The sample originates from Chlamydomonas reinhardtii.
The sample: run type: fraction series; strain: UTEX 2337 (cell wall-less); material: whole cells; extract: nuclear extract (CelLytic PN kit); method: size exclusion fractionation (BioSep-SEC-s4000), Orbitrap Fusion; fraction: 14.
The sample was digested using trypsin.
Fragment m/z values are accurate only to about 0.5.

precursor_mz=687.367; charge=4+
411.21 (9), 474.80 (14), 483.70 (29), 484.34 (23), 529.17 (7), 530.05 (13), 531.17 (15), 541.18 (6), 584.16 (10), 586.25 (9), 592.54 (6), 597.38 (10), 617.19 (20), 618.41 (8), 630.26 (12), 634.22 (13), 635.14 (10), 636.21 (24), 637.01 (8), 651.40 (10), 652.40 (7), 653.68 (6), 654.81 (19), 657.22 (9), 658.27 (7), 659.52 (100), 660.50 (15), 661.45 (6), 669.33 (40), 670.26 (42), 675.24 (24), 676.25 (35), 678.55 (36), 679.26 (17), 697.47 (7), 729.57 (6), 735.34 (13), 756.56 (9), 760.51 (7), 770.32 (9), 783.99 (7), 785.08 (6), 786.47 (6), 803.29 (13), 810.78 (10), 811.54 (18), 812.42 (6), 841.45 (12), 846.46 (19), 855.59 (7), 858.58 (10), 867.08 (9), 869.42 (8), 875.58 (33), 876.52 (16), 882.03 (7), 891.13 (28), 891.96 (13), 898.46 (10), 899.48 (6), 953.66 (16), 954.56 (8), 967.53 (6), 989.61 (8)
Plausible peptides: {"LPEGFLLAGVETQRPTAPGGGTWVHR": "99%"}
Chemical formula: C124H192N36O35; Calculated mass: 2745.4351 Da; Share of listed intensity explained: 33%; Cleavages seen: 15 of 25; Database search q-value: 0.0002; From protein: Uncharacterized protein (CHLRE_01g031450v5, A0A2K3E6S0); Species: Chlamydomonas reinhardtii; Observed mass: 2745.439 Da
Annotated peaks: y_3 = 411.21, y_4 = 597.38, y_17³⁺ = 617.19, y_18³⁺ = 636.21, b_6 = 657.22, b_13-H2O²⁺ = 669.33, b_13²⁺ = 678.55, y_21³⁺ = 735.34, b_14²⁺ = 756.56, y_14²⁺ = 760.51, b_7 = 770.32, y_15²⁺ = 810.78, b_8 = 841.45, b_16²⁺ = 855.59, y_8 = 869.42, y_16²⁺ = 875.58, b_17²⁺ = 891.13, b_9 = 898.46, b_9 isotope = 899.48, y_18²⁺ = 953.66